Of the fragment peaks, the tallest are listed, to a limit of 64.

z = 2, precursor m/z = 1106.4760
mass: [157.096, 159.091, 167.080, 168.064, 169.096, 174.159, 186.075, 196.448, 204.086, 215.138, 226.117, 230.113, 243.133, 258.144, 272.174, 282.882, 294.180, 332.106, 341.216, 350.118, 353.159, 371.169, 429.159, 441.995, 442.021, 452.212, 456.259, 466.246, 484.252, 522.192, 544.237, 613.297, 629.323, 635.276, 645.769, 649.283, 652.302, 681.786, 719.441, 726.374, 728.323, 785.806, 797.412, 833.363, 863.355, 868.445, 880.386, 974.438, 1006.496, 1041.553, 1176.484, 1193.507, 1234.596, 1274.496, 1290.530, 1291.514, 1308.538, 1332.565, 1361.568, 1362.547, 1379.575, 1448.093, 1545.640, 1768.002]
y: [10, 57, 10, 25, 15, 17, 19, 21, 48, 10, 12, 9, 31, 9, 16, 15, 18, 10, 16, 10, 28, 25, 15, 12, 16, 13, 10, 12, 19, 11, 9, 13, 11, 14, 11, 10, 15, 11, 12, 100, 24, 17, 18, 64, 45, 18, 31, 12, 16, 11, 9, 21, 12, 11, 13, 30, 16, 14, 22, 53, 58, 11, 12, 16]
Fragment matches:
ion	m/z
y7	833.36
b13	1379.58
immonium W	159.09
b13-NH3	1362.55
b8-NH3	863.36
b8	880.39
int LE	243.13
b12-NH3	1291.51
int PSW-H2O	353.16
int PSW	371.17
int PSWLED	728.32
b13-H2O	1361.57
b11	1193.51
int PSWL	484.25
b12	1308.54
int AP	169.10
int PSED	429.16
b6	652.30
b6-NH3	635.28
y12	1332.57
int PSWLE	613.30
b12-H2O	1290.53
b15-H2O	1545.64
b5-NH3	522.19
b12-H2O++	645.77
y3	350.12
int LE-CO	215.14
y3-H2O	332.11
y5	649.28
int WLED	544.24
b11-NH3	1176.48
Best hit: QASDHLNNPSEDAPSWLEDS (0.90)
Modified residues: none; Formula: C92H134N26O38; Calculated monoisotopic mass: 2210.9352 Da; Mass error: +1.0 ppm; Explained intensity: 55%; Bond coverage: 7 of 19; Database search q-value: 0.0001; Protein match: AH domain-containing protein (LOC115590491, A0A671TR84); Residues: 266-285; Organism: Sparus aurata; Residues whose order the peaks leave open: Q1-L6, P9-E11, P14-S15, W16-L17, E18-S20

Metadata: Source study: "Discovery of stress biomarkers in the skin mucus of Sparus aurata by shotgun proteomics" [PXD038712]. Taxon: Sparus aurata. Experimental condition: material: skin mucus; treatment: hypoxia. The proteins had been digested by trypsin. Which instrument? Q Exactive.